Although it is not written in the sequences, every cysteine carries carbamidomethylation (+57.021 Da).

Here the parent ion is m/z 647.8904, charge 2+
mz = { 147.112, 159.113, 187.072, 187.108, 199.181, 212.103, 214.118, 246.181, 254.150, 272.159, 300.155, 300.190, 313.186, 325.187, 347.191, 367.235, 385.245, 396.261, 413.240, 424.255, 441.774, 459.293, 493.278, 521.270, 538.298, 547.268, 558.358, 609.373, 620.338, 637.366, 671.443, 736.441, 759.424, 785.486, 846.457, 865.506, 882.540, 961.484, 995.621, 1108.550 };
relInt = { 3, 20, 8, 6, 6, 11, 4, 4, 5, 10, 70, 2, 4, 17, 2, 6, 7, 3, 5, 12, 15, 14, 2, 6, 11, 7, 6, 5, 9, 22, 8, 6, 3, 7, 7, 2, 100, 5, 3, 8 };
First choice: ADLIPNLVNVVK
Match probability: 99%
Other candidates: n/a
Chemical formula: C59H103N15O17 | Theoretical neutral mass: 1293.7656 Da | Precursor mass error: +0.5 ppm | Explained intensity: 76% | Bond coverage: 9 of 11 | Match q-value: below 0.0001
Ions assigned: 147.11 is y1, 187.07 is b2, 212.10 is int. PN, 214.12 is int. VN, 246.18 is y2, 272.16 is a3, 300.16 is b3, 313.19 is int. VNV, 325.19 is int. IPN, 385.25 is a4, 413.24 is b4, 424.26 is int. PNLV, 441.77 is y8 2+, 459.29 is y4, 538.30 is int. PNLVN, 558.36 is y5, 637.37 is int. PNLVNV, 671.44 is y6, 785.49 is y7, 865.51 is y8-NH3, 882.54 is y8, 995.62 is y9

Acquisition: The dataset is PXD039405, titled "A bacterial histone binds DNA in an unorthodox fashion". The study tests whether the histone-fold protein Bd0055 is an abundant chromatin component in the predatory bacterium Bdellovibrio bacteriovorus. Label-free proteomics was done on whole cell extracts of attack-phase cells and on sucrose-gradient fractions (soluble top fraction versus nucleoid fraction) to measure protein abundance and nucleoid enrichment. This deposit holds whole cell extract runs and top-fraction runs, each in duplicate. Sample details: organism: Bdellovibrio bacteriovorus; material: cells; extract: whole cell extract; method: Q Exactive, HCD, 120 min gradient. Protein digestion was performed with trypsin. Peptides were fragmented with HCD.